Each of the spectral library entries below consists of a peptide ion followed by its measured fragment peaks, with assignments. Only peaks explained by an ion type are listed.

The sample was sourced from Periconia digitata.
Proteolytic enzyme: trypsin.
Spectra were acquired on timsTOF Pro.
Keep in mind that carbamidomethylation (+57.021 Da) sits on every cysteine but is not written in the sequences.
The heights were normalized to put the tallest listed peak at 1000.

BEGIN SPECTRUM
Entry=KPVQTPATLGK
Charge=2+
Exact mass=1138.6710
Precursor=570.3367
mass|norm. int.|annotation
506.287|122|y10++
561.330|15|prec-H2O++
561.823|127|prec-NH3++
687.387|19|y7
722.414|17|b7
815.463|87|y8
823.459|41|b8
914.529|21|y9
936.544|24|b9
993.552|18|b10
1011.573|165|y10
1139.673|1000|prec
END SPECTRUM
Estimated confidence: 99%

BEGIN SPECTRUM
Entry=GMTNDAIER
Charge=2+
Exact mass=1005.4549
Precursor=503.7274
mass|norm. int.|annotation
304.158|113|y2
386.141|27|b4-H2O
417.242|69|y3
488.277|184|y4
495.223|17|prec-NH3++
519.177|23|b5
603.306|344|y5
700.323|75|y6-NH3
717.346|637|y6
800.378|34|y7-H2O
801.373|190|y7-NH3
818.394|1000|y7
END SPECTRUM
Estimated confidence: 99%